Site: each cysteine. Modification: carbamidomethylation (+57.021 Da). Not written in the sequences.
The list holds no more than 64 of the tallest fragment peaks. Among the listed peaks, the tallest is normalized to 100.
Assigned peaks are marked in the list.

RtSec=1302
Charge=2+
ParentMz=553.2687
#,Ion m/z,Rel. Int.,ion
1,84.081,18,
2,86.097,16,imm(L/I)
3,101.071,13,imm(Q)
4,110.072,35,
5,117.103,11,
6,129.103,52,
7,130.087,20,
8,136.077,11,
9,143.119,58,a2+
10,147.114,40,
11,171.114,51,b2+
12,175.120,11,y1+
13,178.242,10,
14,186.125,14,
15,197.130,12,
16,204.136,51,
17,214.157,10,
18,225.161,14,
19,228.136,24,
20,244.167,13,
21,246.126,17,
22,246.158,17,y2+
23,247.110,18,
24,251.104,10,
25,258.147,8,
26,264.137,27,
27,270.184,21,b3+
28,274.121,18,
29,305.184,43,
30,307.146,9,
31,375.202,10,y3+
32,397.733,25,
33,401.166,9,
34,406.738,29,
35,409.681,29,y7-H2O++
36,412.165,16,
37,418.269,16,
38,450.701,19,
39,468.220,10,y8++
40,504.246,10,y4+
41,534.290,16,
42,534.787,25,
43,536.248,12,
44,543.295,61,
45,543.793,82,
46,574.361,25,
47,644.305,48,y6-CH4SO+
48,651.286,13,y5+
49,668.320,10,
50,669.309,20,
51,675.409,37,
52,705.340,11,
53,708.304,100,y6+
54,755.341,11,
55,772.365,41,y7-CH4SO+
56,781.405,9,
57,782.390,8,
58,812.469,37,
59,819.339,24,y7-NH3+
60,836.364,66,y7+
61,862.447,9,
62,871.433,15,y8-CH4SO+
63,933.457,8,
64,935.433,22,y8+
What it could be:
1) GLVQGM(ox)EEAR	0.99
Modified residues: oxidation on M6 | Bond coverage: 8 of 9 | Species: Prevotella intermedia | Precursor neutral mass: 1104.523 Da

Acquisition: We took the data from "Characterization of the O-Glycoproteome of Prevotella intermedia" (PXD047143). Biological source: Prevotella intermedia ATCC 25611 = DSM 20706. Sample conditions: strain: ATCC 25611. The proteins had been digested by trypsin. Tandem mass spectra were obtained on Orbitrap Fusion Lumos by means of HCD fragmentation.